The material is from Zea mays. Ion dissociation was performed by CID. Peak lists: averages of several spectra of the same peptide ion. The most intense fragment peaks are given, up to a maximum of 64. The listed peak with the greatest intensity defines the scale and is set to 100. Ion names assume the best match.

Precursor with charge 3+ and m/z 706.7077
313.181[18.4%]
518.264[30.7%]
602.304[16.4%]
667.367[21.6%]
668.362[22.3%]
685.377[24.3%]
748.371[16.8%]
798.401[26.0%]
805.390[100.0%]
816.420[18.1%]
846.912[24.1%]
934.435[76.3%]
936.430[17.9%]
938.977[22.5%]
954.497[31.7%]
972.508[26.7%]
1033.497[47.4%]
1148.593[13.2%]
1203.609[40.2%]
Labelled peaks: 805.390 is y7; 934.435 is y8; 1033.497 is y9; 1203.609 is y11; 954.497 is b10-H2O; 518.264 is y4; 972.508 is b10; 798.401 is b8-H2O; 685.377 is b7; 846.912 is y16²⁺; 938.977 is y18²⁺; 667.367 is b7-H2O; 313.181 is b3; 816.420 is b8; 748.371 is y6; 602.304 is y11²⁺
Putative peptide: QIAIASTMVGLVEGMVYAHK (high)
Formula: C94H156N24O27S2
Matched intensity: 91%
Cleavages seen: 12 of 19
Order taken from the database: Q1-I2, A5-T7, M15-V16, Y17-K20